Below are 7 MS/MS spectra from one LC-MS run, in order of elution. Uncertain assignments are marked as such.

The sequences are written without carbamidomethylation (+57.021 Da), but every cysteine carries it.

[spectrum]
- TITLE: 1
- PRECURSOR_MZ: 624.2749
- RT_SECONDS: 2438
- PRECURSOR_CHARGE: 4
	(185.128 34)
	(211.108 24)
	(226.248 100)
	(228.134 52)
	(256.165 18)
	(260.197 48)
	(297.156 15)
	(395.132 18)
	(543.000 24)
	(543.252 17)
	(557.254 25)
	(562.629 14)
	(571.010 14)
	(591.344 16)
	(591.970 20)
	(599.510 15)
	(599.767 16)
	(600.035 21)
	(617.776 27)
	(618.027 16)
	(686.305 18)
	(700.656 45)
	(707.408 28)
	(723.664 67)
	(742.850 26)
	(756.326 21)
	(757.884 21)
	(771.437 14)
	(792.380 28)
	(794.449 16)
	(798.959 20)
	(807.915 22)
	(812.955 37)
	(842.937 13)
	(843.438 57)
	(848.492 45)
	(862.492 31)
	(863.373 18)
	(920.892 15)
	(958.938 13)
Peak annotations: 260.197 = y2 | 863.373 = y8 | 617.776 = y11(2+) | 686.305 = y12(2+) | 742.850 = y13(2+) | 792.380 = y14(2+) | 700.656 = y19(3+) | 756.326 = y20(3+) | 599.510 = y21(4+) | 228.134 = b2 | 395.132 = b3 | 211.108 = b2-17 | 297.156 = b3-98
Best hit: VQS(ph)PSSNMVIHPHHSGDNDDIK
Assignment confidence: fairly confident, 85%
Competing matches: something unlisted [doubtful, 15%]
Precursor mass error: -1.6 ppm; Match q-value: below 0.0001

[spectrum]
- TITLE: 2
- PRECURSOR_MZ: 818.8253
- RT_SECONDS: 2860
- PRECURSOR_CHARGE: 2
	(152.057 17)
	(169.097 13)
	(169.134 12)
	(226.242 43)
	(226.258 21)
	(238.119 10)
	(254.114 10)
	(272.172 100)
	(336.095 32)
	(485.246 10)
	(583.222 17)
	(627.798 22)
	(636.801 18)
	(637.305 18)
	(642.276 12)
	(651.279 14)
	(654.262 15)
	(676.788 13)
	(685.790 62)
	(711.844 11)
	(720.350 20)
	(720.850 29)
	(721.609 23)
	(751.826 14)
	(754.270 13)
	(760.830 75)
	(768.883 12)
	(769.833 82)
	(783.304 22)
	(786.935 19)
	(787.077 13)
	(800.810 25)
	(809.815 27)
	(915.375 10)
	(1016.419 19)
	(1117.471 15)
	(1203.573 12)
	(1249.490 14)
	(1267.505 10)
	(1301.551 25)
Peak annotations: 272.172 = y2 | 583.222 = y5 | 654.262 = y6 | 915.375 = y8 | 1016.419 = y9 | 1117.471 = y10 | 1301.551 = y12 | 651.279 = y12(2+) | 783.304 = y14(2+) | 169.097 = b2 | 336.095 = b3 | 485.246 = y5-98 | 1203.573 = y12-98 | 642.276 = y12-18(2+) | 685.790 = y13-98(2+) | 238.119 = b3-98 | 1267.505 = b13-98 | 769.833 = parent-98(2+) | 809.815 = parent-18(2+)
Best hit: APS(ph)PSTTNFAGSS(ph)PR
Assignment confidence: fairly confident, 95%
Precursor mass error: +1.8 ppm

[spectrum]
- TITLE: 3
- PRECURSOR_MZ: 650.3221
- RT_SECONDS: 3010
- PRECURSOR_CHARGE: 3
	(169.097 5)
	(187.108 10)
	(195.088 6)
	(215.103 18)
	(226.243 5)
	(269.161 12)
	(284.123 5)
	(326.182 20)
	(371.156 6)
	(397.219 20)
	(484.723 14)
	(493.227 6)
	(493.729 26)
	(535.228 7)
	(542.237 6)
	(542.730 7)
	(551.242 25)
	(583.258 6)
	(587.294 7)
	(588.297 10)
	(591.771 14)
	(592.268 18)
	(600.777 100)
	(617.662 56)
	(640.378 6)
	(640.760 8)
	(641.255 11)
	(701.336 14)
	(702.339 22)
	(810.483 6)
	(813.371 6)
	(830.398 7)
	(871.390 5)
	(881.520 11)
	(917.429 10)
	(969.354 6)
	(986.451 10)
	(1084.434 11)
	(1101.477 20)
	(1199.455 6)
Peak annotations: 640.378 = y5 | 810.483 = y7 | 881.520 = y8 | 969.354 = b8 | 542.237 = b5-98 | 871.390 = b8-98 | 617.662 = parent-98(3+)
Best hit: S(ph)DSNRETVVAAVHDLKK
Assignment confidence: leaning, 65%
Competing matches: SDS(ph)NRETVVAAVHDLKK [doubtful, 20%]; something unlisted [doubtful, 15%]
The peaks do not settle the modification site.

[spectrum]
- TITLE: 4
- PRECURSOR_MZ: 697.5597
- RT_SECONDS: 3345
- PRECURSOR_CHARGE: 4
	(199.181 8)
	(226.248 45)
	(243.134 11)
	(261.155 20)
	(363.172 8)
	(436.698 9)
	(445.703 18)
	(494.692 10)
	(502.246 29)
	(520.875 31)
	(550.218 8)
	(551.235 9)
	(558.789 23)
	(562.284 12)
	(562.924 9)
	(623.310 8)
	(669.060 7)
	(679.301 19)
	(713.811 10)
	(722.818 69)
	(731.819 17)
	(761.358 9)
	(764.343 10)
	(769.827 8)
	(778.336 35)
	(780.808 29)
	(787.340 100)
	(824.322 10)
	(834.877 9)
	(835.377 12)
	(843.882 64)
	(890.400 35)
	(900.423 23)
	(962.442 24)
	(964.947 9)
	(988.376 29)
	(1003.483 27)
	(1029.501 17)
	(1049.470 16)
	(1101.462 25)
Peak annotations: 261.155 = y3 | 562.284 = y6 | 764.343 = y8 | 962.442 = y10 | 1049.470 = y11 | 679.301 = y14(2+) | 722.818 = y15(2+) | 787.340 = y16(2+) | 843.882 = y17(2+) | 562.924 = y17(3+) | 900.423 = y18(2+) | 964.947 = y19(2+) | 988.376 = b8 | 494.692 = b8(2+) | 1101.462 = b9 | 551.235 = b9(2+) | 713.811 = y15-18(2+) | 778.336 = y16-18(2+) | 834.877 = y17-18(2+) | 761.358 = b7-98 | 890.400 = b8-98 | 445.703 = b8-98(2+) | 1003.483 = b9-98 | 502.246 = b9-98(2+) | 558.789 = b10-98(2+) | 623.310 = b11-98(2+) | 243.134 = int EL | 835.377 = y17-18(2+) M+1
Best hit: YRS(ph)PSSTELLESGNHSPTSDSVDGGK
Assignment confidence: tentative, 55%
Competing matches: YRSPS(ph)STELLESGNHSPTSDSVDGGK [doubtful, 20%]; YRSPSS(ph)TELLESGNHSPTSDSVDGGK [doubtful, 15%]
The peaks do not settle the modification site.

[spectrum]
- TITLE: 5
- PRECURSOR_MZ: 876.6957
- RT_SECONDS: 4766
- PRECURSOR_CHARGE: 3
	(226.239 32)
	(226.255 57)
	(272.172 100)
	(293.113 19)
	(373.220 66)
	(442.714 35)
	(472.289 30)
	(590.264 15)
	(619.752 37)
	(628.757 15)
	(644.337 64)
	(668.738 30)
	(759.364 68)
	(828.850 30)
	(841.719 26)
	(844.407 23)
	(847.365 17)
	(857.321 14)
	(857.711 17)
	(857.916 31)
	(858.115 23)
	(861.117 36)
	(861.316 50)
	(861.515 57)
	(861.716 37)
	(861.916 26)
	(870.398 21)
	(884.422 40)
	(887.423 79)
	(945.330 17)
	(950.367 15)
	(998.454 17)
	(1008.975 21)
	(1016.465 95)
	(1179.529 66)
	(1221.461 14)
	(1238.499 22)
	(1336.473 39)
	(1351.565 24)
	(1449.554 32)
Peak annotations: 272.172 = y2 | 373.220 = y3 | 472.289 = y4 | 644.337 = y6 | 759.364 = y7 | 887.423 = y8 | 1016.465 = y9 | 1179.529 = y10 | 590.264 = y10(2+) | 945.330 = b7 | 1336.473 = b10 | 668.738 = b10(2+) | 1449.554 = b11 | 870.398 = y8-17 | 998.454 = y9-18 | 847.365 = b7-98 | 1238.499 = b10-98 | 619.752 = b10-98(2+) | 293.113 = int YE
Best hit: S(ph)NYDKEQFEDLYEQDGDVTPR
Assignment confidence: confident, 99%
Precursor mass error: -1.8 ppm; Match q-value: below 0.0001

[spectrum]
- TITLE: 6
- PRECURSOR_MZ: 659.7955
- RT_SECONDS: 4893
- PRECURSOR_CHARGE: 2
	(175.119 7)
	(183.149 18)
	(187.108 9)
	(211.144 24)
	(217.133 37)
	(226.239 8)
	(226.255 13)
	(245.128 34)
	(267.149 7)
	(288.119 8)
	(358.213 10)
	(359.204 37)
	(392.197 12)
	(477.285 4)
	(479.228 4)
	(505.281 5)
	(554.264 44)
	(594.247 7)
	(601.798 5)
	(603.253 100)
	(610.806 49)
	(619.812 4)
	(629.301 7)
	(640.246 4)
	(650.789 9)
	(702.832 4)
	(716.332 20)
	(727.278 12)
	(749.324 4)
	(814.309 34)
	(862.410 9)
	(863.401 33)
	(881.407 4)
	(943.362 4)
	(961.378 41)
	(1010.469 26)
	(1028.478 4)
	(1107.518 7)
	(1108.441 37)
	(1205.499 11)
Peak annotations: 175.119 = y1 | 359.204 = y3 | 640.246 = y5 | 727.278 = y6 | 814.309 = y7 | 961.378 = y8 | 1108.441 = y9 | 1205.499 = y10 | 603.253 = y10(2+) | 211.144 = b2 | 358.213 = b3 | 505.281 = b4 | 629.301 = y6-98 | 716.332 = y7-98 | 863.401 = y8-98 | 1010.469 = y9-98 | 1107.518 = y10-98 | 554.264 = y10-98(2+) | 594.247 = y10-18(2+) | 862.410 = b8-98 | 943.362 = b8-17 | 183.149 = a2 | 477.285 = a4 | 610.806 = parent-98(2+) | 650.789 = parent-18(2+) | 217.133 = int PF-28 | 245.128 = int PF | 392.197 = int PFF | 479.228 = int PFFS
Best hit: IPFFSSNS(ph)PSR
Assignment confidence: fairly confident, 95%
Precursor mass error: +0.7 ppm; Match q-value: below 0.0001

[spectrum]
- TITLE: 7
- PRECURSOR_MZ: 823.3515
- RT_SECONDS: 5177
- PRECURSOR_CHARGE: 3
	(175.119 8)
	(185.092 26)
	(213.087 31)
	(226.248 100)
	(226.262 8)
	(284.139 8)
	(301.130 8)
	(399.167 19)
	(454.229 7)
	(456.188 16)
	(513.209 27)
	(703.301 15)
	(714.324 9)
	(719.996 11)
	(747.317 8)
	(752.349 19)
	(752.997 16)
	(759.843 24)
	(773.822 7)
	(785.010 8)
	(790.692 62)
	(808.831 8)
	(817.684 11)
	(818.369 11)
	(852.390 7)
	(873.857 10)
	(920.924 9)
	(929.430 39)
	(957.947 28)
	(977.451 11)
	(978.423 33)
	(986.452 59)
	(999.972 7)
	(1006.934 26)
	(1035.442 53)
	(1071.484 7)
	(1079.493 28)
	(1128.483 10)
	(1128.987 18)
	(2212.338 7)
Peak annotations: 175.119 = y1 | 808.831 = y14(2+) | 978.423 = y17(2+) | 1006.934 = y18(2+) | 1035.442 = y19(2+) | 1128.483 = y20(2+) | 785.010 = y21(3+) | 213.087 = b2 | 399.167 = b3 | 456.188 = b4 | 513.209 = b5 | 852.390 = b8 | 703.301 = y13-98(2+) | 759.843 = y14-98(2+) | 929.430 = y17-98(2+) | 957.947 = y18-98(2+) | 986.452 = y19-98(2+) | 1079.493 = y20-98(2+) | 185.092 = a2 | 790.692 = parent-98(3+) | 284.139 = int PW | 301.130 = int WGG | 1128.987 = y20(2+) M+1
Best hit: DPWGGPLEINTADS(ph)ATDDDRSR
Assignment confidence: doubtful, 30%
Competing matches: DPWGGPLEINTADSATDDDRS(ph)R [doubtful, 30%]; DPWGGPLEINT(ph)ADSATDDDRSR [doubtful, 15%]; DPWGGPLEINTADSAT(ph)DDDRSR [doubtful, 15%]
The peaks do not settle the modification site.

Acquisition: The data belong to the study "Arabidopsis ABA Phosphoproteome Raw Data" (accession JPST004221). Origin (species): Arabidopsis thaliana. Sample details: strain: Col-0; genotype: wild type; material: root; treatment: abscisic acid (ABA); dose: 50 µM; time: 0 min; extract: phosphopeptide enrichment (HAMMOC). The enzyme used for digestion was trypsin. The measurements used Q Exactive as the mass spectrometer and HCD for fragmentation.